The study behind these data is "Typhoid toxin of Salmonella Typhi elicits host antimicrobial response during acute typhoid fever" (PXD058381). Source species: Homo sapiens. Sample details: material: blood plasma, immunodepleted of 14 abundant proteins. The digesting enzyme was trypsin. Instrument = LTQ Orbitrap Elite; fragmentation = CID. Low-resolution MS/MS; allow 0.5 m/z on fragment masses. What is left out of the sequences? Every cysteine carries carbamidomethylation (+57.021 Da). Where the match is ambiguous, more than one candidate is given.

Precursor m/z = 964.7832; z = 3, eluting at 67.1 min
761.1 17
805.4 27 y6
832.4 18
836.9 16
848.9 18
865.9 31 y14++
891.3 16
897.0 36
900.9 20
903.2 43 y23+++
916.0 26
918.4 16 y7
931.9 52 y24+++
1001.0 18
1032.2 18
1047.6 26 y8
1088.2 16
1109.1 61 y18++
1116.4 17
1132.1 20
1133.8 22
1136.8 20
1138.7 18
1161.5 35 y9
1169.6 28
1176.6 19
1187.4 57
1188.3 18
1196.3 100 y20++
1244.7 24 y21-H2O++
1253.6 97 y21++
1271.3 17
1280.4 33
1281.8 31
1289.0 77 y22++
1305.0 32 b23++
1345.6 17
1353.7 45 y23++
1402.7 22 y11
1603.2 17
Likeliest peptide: VSEADSSNADWVTKQLNEINYEDHK
Posterior probability: 99%
Precursor mass error: +2.4 ppm
Share of listed intensity explained: 55%
Bonds covered: 13 of 24
Taxon: Homo sapiens
Measured neutral mass: 2891.328 Da
Stretches of unproven order: N8-W11, V12-K14, Q15-L16, N20-D23, H24-K25